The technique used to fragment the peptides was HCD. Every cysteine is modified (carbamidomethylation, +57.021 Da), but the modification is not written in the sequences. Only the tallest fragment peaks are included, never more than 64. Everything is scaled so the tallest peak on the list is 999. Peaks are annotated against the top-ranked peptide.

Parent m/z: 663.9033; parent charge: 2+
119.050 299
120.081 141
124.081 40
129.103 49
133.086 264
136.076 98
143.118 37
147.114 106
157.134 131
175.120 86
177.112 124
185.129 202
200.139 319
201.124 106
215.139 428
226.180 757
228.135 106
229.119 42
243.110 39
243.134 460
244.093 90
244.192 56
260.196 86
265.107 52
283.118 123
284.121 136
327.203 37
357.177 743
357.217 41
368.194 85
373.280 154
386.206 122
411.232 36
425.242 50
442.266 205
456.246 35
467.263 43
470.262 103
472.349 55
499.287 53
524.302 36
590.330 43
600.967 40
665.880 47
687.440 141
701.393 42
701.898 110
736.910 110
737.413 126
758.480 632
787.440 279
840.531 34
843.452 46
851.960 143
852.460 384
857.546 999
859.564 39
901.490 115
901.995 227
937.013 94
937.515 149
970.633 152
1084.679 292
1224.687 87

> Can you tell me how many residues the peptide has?
Residues: 12.

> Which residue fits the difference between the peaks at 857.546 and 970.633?
Gap 113.087: leucine or isoleucine (L/I), residue mass 113.084.

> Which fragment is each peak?
y1-H2O 129.103, y1 147.114, int. NI-CO 200.139, int. TV 201.124, a2 215.139, int. NI 228.135, b2 243.134, int. EN 244.093, y2 260.196, int. NIV 327.203, b3 357.177, y3 373.280, int. VANT 386.206, a4 442.266, int. ENIV 456.246, b4 470.262, y4 472.349, y6 687.440, y7 758.480, y8-NH3 840.531, y8 857.546, y9 970.633, y10 1084.679

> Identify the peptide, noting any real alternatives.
{"LENIVANTVLLK": 0.99}

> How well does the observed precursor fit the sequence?
With a calculated m/z of 663.9032, the error comes to +0.1 ppm.

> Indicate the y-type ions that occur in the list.
y1, y2, y3, y4, y6, y7, y8, y9 and y10.

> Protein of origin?
G protein-coupled receptor kinase 5 (GRK5, P34947), residues 3 to 14 (shared; other genes: 1).

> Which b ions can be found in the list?
b2, b3 and b4.